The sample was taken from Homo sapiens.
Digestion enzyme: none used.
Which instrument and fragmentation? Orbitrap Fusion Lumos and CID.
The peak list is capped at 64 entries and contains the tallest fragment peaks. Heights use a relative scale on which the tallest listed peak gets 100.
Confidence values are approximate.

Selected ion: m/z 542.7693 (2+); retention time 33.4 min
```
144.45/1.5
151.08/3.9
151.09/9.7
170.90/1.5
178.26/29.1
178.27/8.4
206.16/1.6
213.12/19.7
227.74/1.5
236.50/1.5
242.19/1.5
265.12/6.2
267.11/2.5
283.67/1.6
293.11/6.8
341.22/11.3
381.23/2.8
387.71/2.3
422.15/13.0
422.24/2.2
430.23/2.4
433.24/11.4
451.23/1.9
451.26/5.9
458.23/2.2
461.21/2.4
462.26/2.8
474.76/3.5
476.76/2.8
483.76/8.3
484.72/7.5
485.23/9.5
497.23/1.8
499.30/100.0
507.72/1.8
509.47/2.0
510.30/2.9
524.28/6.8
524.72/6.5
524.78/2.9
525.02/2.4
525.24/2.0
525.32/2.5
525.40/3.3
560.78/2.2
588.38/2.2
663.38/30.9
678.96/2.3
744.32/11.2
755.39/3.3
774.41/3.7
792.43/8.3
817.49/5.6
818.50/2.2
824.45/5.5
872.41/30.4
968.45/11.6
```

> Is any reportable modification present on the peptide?
Modifications to report: none.

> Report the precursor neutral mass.
1083.524 Da, calculated as (m/z − 1.00728) × 2.

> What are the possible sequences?
YEEPPQKPP
Estimated probability: 99%

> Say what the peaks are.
[(213.12, "y2"), (341.22, "y3"), (283.67, "y5^2+"), (663.38, "y6"), (792.43, "y7"), (293.11, "b2"), (422.15, "b3"), (744.32, "b6"), (872.41, "b7"), (485.23, "b8^2+"), (451.26, "y4-H2O"), (774.41, "y7-H2O"), (387.71, "y7-H2O^2+"), (265.12, "a2")]

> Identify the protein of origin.
Ankyrin repeat and SAM domain-containing protein 1A (ANKS1A, Q92625), residues 834 to 842.